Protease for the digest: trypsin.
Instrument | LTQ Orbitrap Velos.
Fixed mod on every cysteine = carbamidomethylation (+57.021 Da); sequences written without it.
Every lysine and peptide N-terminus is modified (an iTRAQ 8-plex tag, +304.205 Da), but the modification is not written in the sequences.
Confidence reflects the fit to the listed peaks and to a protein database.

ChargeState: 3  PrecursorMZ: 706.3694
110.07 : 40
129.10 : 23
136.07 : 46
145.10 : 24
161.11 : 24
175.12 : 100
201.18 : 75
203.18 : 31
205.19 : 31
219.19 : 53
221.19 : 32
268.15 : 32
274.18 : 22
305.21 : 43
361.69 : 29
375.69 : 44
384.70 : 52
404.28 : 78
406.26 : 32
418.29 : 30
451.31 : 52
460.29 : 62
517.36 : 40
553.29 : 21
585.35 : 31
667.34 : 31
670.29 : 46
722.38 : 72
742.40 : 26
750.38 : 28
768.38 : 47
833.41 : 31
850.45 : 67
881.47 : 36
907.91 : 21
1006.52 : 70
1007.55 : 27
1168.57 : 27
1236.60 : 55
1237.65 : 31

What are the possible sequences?
1. TM[+15.9949]NTITEGVQFDTIAR	99%

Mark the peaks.
175.12 (y1); 722.38 (y6); 1006.52 (y9); 850.45 (y7); 460.29 (y4); 1236.60 (y11); 768.38 (b4); 305.21 (tag ion); 881.47 (b5); 406.26 (b1); 667.34 (b3); 833.41 (y7-NH3); 361.69 (y6^2); 750.38 (b4-H2O); 1168.57 (b8); 553.29 (b2)

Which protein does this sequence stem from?
Uncharacterized protein (PHATRDRAFT_44724, B7FVE9), residues 29 to 44.

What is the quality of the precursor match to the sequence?
Error in ppm: +4.1 (calculated m/z 706.3665).

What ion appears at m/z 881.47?
For m/z 881.47, the assignment is b5: the first 5 residues (TMNTI), charge 1+.

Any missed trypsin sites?
None.